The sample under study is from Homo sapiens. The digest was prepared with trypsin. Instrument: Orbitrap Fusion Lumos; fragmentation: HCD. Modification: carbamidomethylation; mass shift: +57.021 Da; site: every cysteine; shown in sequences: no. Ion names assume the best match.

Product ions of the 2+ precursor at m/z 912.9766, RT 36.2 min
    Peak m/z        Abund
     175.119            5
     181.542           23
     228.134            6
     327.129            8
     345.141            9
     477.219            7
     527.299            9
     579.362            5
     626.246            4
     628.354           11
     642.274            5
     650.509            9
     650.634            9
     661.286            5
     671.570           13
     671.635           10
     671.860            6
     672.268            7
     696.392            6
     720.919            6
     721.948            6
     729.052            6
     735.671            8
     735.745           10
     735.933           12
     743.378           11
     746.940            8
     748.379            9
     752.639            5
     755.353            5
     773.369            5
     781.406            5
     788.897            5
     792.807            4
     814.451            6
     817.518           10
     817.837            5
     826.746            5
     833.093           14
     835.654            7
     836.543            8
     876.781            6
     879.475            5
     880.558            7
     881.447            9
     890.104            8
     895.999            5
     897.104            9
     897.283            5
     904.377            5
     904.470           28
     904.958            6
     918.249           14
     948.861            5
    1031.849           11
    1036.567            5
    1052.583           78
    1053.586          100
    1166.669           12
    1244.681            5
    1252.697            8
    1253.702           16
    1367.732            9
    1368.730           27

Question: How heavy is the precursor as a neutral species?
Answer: 1823.939 Da; that is (m/z − 1.00728) times 2.

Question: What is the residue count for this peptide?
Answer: The peptide is 16 residues long.

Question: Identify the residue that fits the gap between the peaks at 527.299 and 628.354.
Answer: The interval measures 101.055 and matches threonine (T), residue mass 101.048.

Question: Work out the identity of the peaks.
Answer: 175.119 y1 | 327.129 b3-H2O | 345.141 b3 | 527.299 y4 | 628.354 y5 | 642.274 b6-H2O | 743.378 y6 | 755.353 b7-H2O | 773.369 b7 | 904.470 parent-NH3(2+) | 1052.583 y9 | 1053.586 y9 13C | 1252.697 y11 | 1367.732 y12

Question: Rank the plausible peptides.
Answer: ETNLDSLPLVDTHSKR - 99%

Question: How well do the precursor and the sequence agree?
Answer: The calculated m/z comes out at 912.9761, for an error of +0.5 ppm.